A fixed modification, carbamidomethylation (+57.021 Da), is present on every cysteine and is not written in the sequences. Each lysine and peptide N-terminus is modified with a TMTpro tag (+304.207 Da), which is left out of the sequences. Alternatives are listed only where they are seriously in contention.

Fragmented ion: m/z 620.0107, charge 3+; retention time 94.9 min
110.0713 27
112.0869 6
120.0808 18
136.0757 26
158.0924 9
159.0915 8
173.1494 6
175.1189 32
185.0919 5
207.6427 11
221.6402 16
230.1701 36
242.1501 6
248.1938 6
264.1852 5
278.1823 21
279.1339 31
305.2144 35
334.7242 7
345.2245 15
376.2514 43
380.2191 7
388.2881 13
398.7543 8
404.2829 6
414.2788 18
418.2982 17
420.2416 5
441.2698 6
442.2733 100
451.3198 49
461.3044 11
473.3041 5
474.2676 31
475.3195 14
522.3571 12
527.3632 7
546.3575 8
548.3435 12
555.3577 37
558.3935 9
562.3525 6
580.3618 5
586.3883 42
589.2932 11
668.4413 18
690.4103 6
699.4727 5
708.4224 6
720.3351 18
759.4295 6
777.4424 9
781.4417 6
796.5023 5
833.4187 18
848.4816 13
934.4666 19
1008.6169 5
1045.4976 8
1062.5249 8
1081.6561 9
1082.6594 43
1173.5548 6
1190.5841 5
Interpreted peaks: 110.0713: immonium H, 112.0869: immonium R-NH3, 158.0924: y1-NH3+, 175.1189: y1+, 221.6402: b1++, 242.1501: internal-LQ, 278.1823: b2++, 305.2144: whole tag, 334.7242: b3++, 345.2245: y3+, 398.7543: b4++, 414.2788: a1+, 442.2733: b1+, 474.2676: y4+, 527.3632: a2+, 555.3577: b2+, 589.2932: y5+, 668.4413: b3+, 720.3351: y6+, 796.5023: b4+, 833.4187: y7+, 934.4666: y8+, 1045.4976: y9-NH3+, 1062.5249: y9+, 1173.5548: y10-NH3+, 1190.5841: y10+
Peptide call: HILQQTLMDEGLR, 99%
Modifications: only the fixed ones
Mass error: -0.0 ppm
Bonds covered: 11 of 12
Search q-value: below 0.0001
From protein: NGFI-A-binding protein 2 (NAB2, Q15742)
Protein positions: 453-465
Neutral mass: 1857.010 Da

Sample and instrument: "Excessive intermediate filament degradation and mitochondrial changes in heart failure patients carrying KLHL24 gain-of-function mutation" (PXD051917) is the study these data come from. Species: Homo sapiens. Cardiomyocytes were lysed in SDS, reduced, alkylated, digested with trypsin, labelled with TMTpro, pooled and split into 20 high-pH fractions. FFPE heart tissue was digested label-free. Both were run on nanoLC C18 with Orbitrap Exploris 480 DDA. enzyme=trypsin. Mass spectrometer: Orbitrap Exploris 480. Fragmentation method: HCD.